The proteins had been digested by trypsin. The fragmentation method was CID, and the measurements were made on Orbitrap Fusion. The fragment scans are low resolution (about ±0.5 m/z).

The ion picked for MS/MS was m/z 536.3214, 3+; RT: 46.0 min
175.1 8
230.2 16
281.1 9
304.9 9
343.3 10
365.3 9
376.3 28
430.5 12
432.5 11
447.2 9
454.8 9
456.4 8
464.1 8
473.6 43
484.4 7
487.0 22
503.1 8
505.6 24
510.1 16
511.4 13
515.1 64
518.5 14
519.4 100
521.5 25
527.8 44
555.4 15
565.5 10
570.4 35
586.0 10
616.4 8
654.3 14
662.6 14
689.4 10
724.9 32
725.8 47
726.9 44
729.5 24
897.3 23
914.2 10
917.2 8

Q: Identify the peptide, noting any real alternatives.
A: [+229.1629]-AARPPWEPPK[+229.1629] - 0.95

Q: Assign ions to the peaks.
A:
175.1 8 ?
230.2 16 ?
281.1 9 ?
304.9 9 ?
343.3 10 ?
365.3 9 ?
376.3 28 y_1
430.5 12 ?
432.5 11 ?
447.2 9 ?
454.8 9 b_6++
456.4 8 y_2-NH3
464.1 8 ?
473.6 43 y_2
484.4 7 ?
487.0 22 ?
503.1 8 ?
505.6 24 ?
510.1 16 ?
511.4 13 b_3-NH3
515.1 64 ?
518.5 14 ?
519.4 100 b_7++
521.5 25 ?
527.8 44 ?
555.4 15 ?
565.5 10 ?
570.4 35 y_3
586.0 10 ?
616.4 8 b_9++
654.3 14 y_9++
662.6 14 ?
689.4 10 ?
724.9 32 ?
725.8 47 ?
726.9 44 ?
729.5 24 ?
897.3 23 ?
914.2 10 ?
917.2 8 ?

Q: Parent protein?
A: Ribonuclease 3 (DROSHA, Q9NRR4), residues 461 to 470.